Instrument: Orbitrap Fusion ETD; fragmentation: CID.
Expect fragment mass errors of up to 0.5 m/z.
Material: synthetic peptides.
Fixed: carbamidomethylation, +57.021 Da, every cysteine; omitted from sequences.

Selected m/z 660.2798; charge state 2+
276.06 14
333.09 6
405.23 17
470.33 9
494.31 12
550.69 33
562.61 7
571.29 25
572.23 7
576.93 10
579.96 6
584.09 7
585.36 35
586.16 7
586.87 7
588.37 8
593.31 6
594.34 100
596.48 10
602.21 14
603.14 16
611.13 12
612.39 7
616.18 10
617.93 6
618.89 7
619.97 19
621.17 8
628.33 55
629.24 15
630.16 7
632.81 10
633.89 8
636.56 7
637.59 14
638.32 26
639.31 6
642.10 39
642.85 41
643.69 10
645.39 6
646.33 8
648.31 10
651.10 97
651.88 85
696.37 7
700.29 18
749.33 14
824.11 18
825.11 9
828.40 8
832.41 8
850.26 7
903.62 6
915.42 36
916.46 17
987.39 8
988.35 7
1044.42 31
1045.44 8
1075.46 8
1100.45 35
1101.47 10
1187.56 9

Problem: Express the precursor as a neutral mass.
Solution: By the relation M = (m/z − 1.00728) × 2, M is 1318.545 Da.

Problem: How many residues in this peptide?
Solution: The peptide has 11 residues.

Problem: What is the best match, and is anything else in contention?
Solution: M(+15.99)QESQETHISN [0.99]

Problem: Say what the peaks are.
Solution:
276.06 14 b(2)
333.09 6 y(3)
405.23 17 b(3)
470.33 9 y(4)
494.31 12 b(8)++
550.69 33 b(9)++
562.61 7 n/a
571.29 25 y(5)
572.23 7 y(5) M+1
576.93 10 n/a
579.96 6 n/a
584.09 7 n/a
585.36 35 n/a
586.16 7 n/a
586.87 7 y(10)++
588.37 8 n/a
593.31 6 n/a
594.34 100 b(10)++
596.48 10 n/a
602.21 14 b(5)-H2O
603.14 16 b(5)-NH3
611.13 12 n/a
612.39 7 n/a
616.18 10 n/a
617.93 6 n/a
618.89 7 n/a
619.97 19 n/a
621.17 8 n/a
628.33 55 n/a
629.24 15 n/a
630.16 7 n/a
632.81 10 n/a
633.89 8 n/a
636.56 7 n/a
637.59 14 n/a
638.32 26 n/a
639.31 6 n/a
642.10 39 n/a
642.85 41 n/a
643.69 10 n/a
645.39 6 n/a
646.33 8 n/a
648.31 10 n/a
651.10 97 prec-H2O++
651.88 85 n/a
696.37 7 n/a
700.29 18 y(6)
749.33 14 b(6)
824.11 18 n/a
825.11 9 n/a
828.40 8 y(7)
832.41 8 b(7)-H2O
850.26 7 b(7)
903.62 6 n/a
915.42 36 y(8)
916.46 17 y(8) M+1
987.39 8 b(8)
988.35 7 n/a
1044.42 31 y(9)
1045.44 8 y(9) M+1
1075.46 8 n/a
1100.45 35 b(9)
1101.47 10 b(9) M+1
1187.56 9 b(10)

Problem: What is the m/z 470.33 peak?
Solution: Peak m/z 470.33 -> y(4): the last 4 residues (HISN), charge 1+.

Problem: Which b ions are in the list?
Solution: b2, b3, b6, b7, b8, b9 and b10.